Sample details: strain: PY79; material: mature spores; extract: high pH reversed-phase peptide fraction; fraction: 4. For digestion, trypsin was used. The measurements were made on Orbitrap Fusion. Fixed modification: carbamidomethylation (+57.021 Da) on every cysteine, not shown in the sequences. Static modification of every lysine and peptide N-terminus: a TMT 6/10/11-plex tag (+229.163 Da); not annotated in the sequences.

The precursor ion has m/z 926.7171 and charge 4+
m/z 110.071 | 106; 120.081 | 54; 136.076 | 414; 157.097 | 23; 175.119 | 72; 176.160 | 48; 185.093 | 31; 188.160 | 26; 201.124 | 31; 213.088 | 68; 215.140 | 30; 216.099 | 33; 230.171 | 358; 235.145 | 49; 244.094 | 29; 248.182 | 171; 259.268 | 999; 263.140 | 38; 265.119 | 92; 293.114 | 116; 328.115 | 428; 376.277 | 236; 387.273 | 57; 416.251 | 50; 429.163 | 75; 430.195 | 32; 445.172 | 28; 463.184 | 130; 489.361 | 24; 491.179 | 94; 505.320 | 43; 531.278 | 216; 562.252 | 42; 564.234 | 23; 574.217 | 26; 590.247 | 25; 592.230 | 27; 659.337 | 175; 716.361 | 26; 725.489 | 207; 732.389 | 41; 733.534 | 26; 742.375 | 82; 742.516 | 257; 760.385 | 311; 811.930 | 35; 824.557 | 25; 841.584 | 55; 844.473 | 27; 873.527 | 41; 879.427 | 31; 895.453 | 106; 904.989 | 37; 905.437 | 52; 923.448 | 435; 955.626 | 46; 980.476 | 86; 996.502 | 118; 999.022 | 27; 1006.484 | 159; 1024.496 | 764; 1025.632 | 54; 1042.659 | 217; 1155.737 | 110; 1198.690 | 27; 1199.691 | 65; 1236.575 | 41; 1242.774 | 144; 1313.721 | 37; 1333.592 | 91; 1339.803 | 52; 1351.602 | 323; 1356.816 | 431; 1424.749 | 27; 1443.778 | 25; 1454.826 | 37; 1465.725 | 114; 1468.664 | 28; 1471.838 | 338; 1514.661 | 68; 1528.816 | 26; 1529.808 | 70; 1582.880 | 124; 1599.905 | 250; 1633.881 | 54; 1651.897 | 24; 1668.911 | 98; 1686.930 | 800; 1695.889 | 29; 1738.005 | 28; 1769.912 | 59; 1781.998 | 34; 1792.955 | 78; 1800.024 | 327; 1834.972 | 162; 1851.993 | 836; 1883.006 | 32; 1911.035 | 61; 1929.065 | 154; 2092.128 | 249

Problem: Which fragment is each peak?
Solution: 376.277 = y1; 742.516 = y4; 841.584 = y5; 955.626 = y6; 1042.659 = y7; 1155.737 = y8; 1242.774 = y9; 1356.816 = y10; 1471.838 = y11; 1599.905 = y12; 1686.930 = y13; 1800.024 = y14; 1929.065 = y15; 2092.128 = y16; 416.251 = b1; 725.489 = y4-NH3; 824.557 = y5-NH3; 1025.632 = y7-NH3; 1339.803 = y10-NH3; 1454.826 = y11-NH3; 1582.880 = y12-NH3; 1781.998 = y14-H2O; 742.375 = b4-NH3; 905.437 = b5-NH3; 1006.484 = b6-NH3; 1333.592 = b9-NH3; 328.115 = int PDD; 429.163 = int TPDD; 430.195 = int DNSL; 445.172 = int SQDN; 491.179 = int PDDY; 590.247 = int PDDYV; 136.076 = imm Y; 230.171 = intact tag

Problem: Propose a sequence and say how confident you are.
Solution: WNQTYTPDDYVYEISQDNSLSNVPLRK
Probability correct: 0.90

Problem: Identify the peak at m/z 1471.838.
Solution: The m/z 1471.838 peak is y11, meaning the last 11 residues (DNSLSNVPLRK), charge 1+.